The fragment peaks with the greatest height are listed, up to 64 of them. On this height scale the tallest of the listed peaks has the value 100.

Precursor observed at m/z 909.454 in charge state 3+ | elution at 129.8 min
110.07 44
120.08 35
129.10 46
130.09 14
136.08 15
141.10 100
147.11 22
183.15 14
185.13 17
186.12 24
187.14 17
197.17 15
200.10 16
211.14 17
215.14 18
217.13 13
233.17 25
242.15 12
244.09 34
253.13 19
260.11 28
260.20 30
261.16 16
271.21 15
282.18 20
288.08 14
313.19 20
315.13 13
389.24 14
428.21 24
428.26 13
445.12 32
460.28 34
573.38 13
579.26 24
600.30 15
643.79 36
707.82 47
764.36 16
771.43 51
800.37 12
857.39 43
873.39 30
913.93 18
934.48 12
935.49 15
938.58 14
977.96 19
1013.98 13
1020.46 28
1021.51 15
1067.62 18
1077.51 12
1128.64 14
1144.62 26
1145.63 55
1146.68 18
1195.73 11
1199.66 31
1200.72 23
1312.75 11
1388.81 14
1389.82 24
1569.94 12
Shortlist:
1. K[+57.0215]LEGDASDFHEQIADLQAQIAELK (prob. 50%)
2. [+57.0215]-KLEGDASDFHEQIADLQAQIAELK (prob. 35%)
Protein: Myosin-11 (MYH11, P35749)
Location: 1059-1082
Species: Homo sapiens
Fragment annotation, assuming the first: 141.10: b2-H2O++ | 707.82: b12++ | 129.10: y1-H2O | 110.07: immonium H | 857.39: b15++ | 643.79: b11++ | 120.08: immonium F | 460.28: y4 | 244.09: internal-GDA | 1199.66: y11 | 260.20: y2 | 873.39: b8 | 1020.46: b9 | 579.26: b10++ | 147.11: y1 | 282.18: b2-NH3 | 313.19: internal-QIA | 977.96: b17++ | 913.93: b16++ | 185.13: internal-IA | 200.10: internal-QA | 764.36: b13++ | 600.30: b5 | 271.21: a2 | 130.09: y1-NH3 | 389.24: y3 | 1077.51: b19++ | 242.15: internal-QI | 1312.75: y12

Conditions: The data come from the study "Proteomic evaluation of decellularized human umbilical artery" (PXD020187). Origin (species): Homo sapiens. Sample details: material: umbilical artery; treatment: native (not decellularized). The peptides result from digestion with trypsin. Tandem mass spectra were obtained on LTQ by means of HCD fragmentation.